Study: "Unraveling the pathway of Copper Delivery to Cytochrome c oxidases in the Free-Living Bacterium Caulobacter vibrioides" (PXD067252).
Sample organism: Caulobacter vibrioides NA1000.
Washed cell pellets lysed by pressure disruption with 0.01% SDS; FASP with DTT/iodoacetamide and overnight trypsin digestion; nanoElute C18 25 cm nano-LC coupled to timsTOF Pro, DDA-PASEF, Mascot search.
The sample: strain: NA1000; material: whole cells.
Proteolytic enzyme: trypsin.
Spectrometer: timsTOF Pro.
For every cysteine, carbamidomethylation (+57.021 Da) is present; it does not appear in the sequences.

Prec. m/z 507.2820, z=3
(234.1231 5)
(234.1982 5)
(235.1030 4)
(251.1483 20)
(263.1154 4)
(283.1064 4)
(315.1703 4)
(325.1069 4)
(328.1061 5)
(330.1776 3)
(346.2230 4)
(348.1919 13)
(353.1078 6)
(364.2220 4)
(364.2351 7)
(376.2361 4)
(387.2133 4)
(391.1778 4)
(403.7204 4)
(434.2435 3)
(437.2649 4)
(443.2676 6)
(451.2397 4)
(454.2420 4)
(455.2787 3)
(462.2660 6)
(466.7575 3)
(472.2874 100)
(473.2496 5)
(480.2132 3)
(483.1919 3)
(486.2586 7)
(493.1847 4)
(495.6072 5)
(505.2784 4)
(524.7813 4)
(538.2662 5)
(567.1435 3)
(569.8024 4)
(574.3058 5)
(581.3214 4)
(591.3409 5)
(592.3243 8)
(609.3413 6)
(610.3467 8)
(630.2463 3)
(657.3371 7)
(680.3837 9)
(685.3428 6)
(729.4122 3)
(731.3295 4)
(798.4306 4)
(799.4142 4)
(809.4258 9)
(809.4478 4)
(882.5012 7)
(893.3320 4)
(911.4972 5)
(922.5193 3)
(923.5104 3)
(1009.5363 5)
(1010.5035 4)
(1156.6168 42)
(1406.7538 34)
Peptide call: LHIFSIEAHPLSR
P(correct): 99%
Mods: none; Chemical formula: C70H110N20O18; Protein match: tRNA 5-methylaminomethyl-2-thiouridine biosynthesis bifunctional protein MnmC (mnmC, Q9AA58); Residues: 86-98; Taxon: Caulobacter vibrioides; Observed mass: 1518.824 Da; Order not shown by the fragments: P10-R13
Identified fragments: 472.2874 y4; 1156.6168 y10; 1406.7538 y12; 251.1483 b2; 348.1919 int(IFS); 809.4258 y7; 680.3837 y6; 592.3243 y5-NH3; 364.2351 b3; 609.3413 y5; 1009.5363 y9; 591.3409 y5-H2O; 911.4972 b8; 505.2784 y9^2; 569.8024 y10-H2O^2; 346.2230 b3-H2O; 524.7813 b9^2; 922.5193 y8